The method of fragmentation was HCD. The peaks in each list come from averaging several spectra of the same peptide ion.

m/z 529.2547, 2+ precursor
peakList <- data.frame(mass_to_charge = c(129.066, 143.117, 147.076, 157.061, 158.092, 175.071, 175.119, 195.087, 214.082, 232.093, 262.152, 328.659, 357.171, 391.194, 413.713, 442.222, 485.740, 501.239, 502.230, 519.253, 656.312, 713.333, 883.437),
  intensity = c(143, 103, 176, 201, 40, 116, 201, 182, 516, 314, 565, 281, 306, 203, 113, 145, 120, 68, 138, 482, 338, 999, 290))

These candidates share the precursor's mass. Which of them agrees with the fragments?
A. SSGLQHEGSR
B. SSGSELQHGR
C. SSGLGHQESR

C - SSGLGHQESR. Looking at matched b and y ions, we get 10 for A, 7 for B and 14 for C.

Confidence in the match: 99%
Assigned peaks: 147.076 a2 | 157.061 b2-18 | 158.092 y1-17 | 175.071 b2 | 175.119 y1 | 195.087 internal-GH | 214.082 b3-18 | 232.093 b3 | 262.152 y2 | 328.659 y5^2 | 357.171 y6^2 | 391.194 y3 | 413.713 y7^2 | 442.222 y8^2 | 485.740 y9^2 | 501.239 y4-18 | 502.230 y4-17 | 519.253 y4 | 656.312 y5 | 713.333 y6 | 883.437 y8